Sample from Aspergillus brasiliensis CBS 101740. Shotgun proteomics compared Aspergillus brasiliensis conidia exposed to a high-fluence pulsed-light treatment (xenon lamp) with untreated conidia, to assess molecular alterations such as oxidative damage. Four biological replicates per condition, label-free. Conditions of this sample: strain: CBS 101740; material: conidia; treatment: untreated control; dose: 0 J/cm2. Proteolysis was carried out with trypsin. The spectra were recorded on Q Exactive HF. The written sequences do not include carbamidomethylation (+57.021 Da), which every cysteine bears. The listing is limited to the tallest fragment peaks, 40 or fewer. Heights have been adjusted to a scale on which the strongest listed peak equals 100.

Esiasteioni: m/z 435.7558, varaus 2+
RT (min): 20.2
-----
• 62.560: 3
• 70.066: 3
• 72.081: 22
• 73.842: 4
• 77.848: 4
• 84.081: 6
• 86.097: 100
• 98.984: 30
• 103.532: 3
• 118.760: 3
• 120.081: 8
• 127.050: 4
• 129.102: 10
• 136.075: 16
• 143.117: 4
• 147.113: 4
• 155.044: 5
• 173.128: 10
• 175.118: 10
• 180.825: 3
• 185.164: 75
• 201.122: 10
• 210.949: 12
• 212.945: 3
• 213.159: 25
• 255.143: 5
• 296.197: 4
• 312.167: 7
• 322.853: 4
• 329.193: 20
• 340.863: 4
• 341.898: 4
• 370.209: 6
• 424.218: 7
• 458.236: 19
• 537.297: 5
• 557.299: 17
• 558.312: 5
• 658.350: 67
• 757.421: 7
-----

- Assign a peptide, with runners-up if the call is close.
  IVTVEGPR
Match probability: 99%

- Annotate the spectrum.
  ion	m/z
y1+	175.118
y3+	329.193
y4+	458.236
y5+	557.299
y6+	658.350
y7+	757.421
b2+	213.159
y2-NH3+	255.143
y3-NH3+	312.167
y7-H2O++	370.209
b3-H2O+	296.197
a2+	185.164
int. VT-CO	173.128
int. VT	201.122
imm P	70.066
imm V	72.081
imm L/I	86.097

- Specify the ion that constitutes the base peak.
  m/z 86.097 corresponds to imm L/I, i.e. the immonium ion of leucine or isoleucine.

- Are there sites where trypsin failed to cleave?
  There are none.

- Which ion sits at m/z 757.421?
  The peak at m/z 757.421 belongs to y7+, i.e. the last 7 residues (VTVEGPR), charge 1+.

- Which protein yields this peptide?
  Large ribosomal subunit protein uL6 alpha-beta domain-containing protein (ASPBRDRAFT_41871, A0A1L9UQW2), residues 24 to 31.